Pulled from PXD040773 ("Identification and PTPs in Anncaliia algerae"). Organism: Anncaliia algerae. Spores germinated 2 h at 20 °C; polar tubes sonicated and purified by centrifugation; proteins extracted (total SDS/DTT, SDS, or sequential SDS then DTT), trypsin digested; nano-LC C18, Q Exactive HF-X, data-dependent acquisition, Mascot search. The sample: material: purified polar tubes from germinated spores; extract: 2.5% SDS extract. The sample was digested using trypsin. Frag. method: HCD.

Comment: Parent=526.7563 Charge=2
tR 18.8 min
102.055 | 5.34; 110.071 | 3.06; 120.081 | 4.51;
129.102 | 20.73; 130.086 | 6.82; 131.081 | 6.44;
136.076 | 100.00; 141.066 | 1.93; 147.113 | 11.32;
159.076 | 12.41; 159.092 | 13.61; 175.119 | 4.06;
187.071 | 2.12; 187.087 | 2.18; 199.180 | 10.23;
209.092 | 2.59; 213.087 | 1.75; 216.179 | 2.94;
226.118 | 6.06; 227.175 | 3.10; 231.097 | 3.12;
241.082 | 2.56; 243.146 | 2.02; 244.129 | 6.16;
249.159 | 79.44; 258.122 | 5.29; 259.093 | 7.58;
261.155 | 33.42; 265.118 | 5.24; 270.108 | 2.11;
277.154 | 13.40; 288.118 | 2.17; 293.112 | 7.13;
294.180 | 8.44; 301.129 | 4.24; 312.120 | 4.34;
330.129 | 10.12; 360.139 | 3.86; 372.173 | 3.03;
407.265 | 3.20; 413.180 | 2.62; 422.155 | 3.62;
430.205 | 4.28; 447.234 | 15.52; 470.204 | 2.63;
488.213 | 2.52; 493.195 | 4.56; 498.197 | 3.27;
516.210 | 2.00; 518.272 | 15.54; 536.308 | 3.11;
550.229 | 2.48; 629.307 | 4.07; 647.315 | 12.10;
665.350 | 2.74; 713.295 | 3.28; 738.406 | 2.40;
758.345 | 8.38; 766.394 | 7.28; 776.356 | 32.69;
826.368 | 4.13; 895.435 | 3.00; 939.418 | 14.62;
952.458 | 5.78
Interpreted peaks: 147.11 [y1+] | 261.16 [y2+] | 447.23 [y3+] | 518.27 [y4+] | 647.32 [y5+] | 776.36 [y6+] | 939.42 [y7+] | 277.15 [b2+] | 129.10 [y1-H2O+] | 130.09 [y1-NH3+] | 243.15 [y2-H2O+] | 244.13 [y2-NH3+] | 430.21 [y3-NH3+] | 629.31 [y5-H2O+] | 758.35 [y6-H2O+] | 249.16 [a2+] | 231.10 [internal-EE-CO] | 241.08 [internal-EE-H2O] | 258.12 [internal-AW] | 259.09 [internal-EE] | 265.12 [internal-YE-CO] | 293.11 [internal-YE] | 301.13 [internal-WN] | 312.12 [internal-EEA-H2O] | 330.13 [internal-EEA] | 422.16 [internal-YEE] | 493.20 [internal-YEEA] | 516.21 [internal-EEAW] | 102.06 [imm E] | 136.08 [imm Y] | 159.09 [imm W]
Best hit: LYEEAWNK
Certainty: 99%
PTMs: none; Calculated mass: 1051.4975 Da; Mass error: +0.6 ppm; Bond coverage: 7 of 7; Taxon: Anncaliia algerae; Order taken from the database: none